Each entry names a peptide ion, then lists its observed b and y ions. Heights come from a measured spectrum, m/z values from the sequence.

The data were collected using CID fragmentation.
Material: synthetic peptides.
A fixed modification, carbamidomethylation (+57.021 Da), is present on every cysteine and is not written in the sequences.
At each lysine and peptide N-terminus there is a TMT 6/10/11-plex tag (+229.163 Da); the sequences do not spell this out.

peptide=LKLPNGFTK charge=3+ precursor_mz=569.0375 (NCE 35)
312.700	2	y3²⁺
343.254	15	b1
350.760	63	b2²⁺
376.276	24	y1
398.232	1	y5²⁺
407.302	100	b3²⁺
446.758	10	y6²⁺
455.828	6	b4²⁺
477.323	43	y2
503.300	4	y7²⁺
512.850	43	b5²⁺
541.360	39	b6²⁺
614.895	24	b7²⁺
624.392	18	y3
665.418	18	b8²⁺
681.413	70	y4
681.929	32	y8²⁺
700.512	14	b2
795.456	14	y5
813.596	23	b3
892.509	89	y6
1005.593	9	y7
1024.692	2	b5
1228.782	2	b7

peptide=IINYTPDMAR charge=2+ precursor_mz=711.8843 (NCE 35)
246.156	2	y2
343.254	50	b1
345.666	2	y6²⁺
377.197	98	y3
456.338	30	b2
492.223	3	y4
570.381	31	b3
589.276	18	y5
690.324	64	y6
733.445	26	b4
834.492	61	b5
853.387	17	y7
967.430	42	y8
1046.572	100	b7
1080.514	62	y9
1177.612	8	b8
1248.650	14	b9

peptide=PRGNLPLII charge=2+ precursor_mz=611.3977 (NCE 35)
245.186	3	y2
384.240	3	b5²⁺
432.766	17	b6²⁺
455.323	3	y4
489.308	58	b7²⁺
545.850	100	b8²⁺
654.388	1	b4
739.471	3	y7
767.473	11	b5
977.609	20	b7
1090.693	2	b8

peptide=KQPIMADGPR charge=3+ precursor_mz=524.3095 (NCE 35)
175.119	3	y1
294.218	3	b1²⁺
329.193	51	y3
358.247	8	b2²⁺
406.773	2	b3²⁺
463.315	6	b4²⁺
492.750	3	y9²⁺
528.836	2	b5²⁺
564.354	4	b6²⁺
587.428	2	b1
621.868	100	b7²⁺
646.298	3	y6
650.378	4	b8²⁺
698.905	3	b9²⁺
715.487	1	b2
856.435	3	y8